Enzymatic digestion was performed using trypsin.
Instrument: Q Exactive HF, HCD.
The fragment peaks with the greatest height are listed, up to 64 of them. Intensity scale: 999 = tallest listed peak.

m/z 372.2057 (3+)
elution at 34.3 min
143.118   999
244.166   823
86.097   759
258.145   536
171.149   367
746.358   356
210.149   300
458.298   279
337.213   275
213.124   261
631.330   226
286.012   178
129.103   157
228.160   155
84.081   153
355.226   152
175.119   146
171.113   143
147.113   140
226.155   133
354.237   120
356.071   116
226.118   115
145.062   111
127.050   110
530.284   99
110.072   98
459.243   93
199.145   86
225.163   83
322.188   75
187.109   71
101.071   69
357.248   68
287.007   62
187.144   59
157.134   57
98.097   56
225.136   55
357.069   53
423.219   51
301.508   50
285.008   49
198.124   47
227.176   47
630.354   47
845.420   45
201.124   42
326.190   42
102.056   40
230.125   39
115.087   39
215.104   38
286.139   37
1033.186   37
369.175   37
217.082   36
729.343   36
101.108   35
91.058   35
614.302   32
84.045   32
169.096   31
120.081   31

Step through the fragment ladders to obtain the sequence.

Precursor m/z = 372.2057, charge = 3+, neutral mass = 1113.595 Da.

y ions: C-terminus first, starting mass water plus a proton (19.018):
y1 175.119: +156.101 = R
y2 322.188: +147.069 = F
y3 459.243: +137.055 = H
y4 530.284: +71.041 = A
y5 631.330: +101.046 = T
y6 746.358: +115.028 = D
y7 845.420: +99.062 = V
Gap from the last y ion to MH+: 269.18 = tentatively L/I + R, order unknown

Partial sequence: [269.18 Da]VDTAHFR.

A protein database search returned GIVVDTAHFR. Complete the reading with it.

GIV accounts for the 269.18 gap (calc. 269.174).
The whole peptide comes to 1113.593 Da, against 1113.595 measured.

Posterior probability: 99%
Explained peaks:
- 175.119: y1+
- 322.188: y2+
- 459.243: y3+
- 230.125: y3++
- 530.284: y4+
- 631.330: y5+
- 746.358: y6+
- 845.420: y7+
- 423.219: y7++
- 171.113: b2+
- 614.302: y5-NH3+
- 729.343: y6-NH3+
- 143.118: a2+
- 86.097: imm. L/I
- 110.072: imm. H
- 120.081: imm. F